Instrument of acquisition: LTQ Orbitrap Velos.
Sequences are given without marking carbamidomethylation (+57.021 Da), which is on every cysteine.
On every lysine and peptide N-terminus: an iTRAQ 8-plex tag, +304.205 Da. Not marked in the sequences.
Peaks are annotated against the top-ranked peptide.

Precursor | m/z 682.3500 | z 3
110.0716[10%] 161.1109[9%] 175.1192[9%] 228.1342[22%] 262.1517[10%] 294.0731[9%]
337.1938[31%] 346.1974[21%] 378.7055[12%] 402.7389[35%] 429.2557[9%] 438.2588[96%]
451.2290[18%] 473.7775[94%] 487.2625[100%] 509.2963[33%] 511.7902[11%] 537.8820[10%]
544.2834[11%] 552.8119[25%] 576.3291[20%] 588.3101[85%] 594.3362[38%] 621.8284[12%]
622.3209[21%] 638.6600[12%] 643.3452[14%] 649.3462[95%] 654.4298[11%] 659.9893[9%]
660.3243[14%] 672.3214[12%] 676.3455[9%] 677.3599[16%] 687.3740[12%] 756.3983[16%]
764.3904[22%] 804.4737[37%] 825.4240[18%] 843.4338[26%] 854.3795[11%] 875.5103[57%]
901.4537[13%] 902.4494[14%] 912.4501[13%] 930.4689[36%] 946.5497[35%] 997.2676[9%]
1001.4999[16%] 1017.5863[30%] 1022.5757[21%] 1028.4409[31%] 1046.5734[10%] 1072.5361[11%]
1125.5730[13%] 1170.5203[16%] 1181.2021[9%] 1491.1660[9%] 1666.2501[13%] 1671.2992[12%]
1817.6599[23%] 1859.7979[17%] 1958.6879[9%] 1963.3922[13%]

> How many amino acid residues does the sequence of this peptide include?
Peptide length = 17 residues.

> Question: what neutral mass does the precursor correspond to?
2044.028 Da [(m/z − 1.00728) × 3].

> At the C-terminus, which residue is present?
Arginine, i.e. R.

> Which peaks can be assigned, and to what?
y1 (175.1192); y2 (262.1517); y4 (487.2625); y5 (588.3101); y6 (687.3740); y7 (854.3795); y9 (1028.4409); y11 (1170.5203); b3 (594.3362); b5 (804.4737); b6 (875.5103); b7 (946.5497); b8 (1017.5863); y7-H3PO4 (756.3983); y7-H3PO4^2 (378.7055); y8-H3PO4 (843.4338); y9-H3PO4 (930.4689); y10-H3PO4 (1001.4999); y11-H3PO4 (1072.5361); y14-H3PO4^2 (677.3599); b3-H2O (576.3291); precursor-H2O^3 (676.3455)

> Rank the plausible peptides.
STTPLAAASSS[Phospho]VTPQSR
Est. probability: 0.95

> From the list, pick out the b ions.
b3, b5, b6, b7 and b8.